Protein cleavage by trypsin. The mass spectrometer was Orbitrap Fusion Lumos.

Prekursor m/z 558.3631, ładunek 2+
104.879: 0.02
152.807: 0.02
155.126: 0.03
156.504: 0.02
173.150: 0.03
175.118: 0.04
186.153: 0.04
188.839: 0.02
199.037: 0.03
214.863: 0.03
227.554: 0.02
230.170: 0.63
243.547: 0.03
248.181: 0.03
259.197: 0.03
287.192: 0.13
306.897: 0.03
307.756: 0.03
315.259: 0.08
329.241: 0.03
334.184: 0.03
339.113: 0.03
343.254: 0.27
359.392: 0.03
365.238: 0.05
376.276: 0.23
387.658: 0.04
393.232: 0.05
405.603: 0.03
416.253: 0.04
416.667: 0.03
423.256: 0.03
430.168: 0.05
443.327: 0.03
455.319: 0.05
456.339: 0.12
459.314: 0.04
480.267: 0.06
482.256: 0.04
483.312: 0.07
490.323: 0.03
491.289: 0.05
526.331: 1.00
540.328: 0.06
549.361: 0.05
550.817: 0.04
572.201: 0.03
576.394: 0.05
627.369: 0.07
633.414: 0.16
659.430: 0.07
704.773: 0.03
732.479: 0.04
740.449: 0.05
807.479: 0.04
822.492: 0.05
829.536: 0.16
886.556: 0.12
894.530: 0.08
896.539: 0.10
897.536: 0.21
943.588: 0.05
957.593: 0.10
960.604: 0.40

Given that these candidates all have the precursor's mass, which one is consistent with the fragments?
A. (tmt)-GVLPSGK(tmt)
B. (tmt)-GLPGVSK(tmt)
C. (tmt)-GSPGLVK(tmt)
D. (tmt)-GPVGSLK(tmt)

Best fit: D
b and y ions that find a matching peak: 4 for A, 4 for B, 4 for C and 10 for D.

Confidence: 99%
Peak assignments:
230.170,tag ion
376.276,y1
829.536,y6
633.414,y4
287.192,b1
483.312,b3
627.369,b5
540.328,b4
455.319,a3
549.361,precursor-H2O 2+
740.449,b6
576.394,y3
732.479,y5
259.197,a1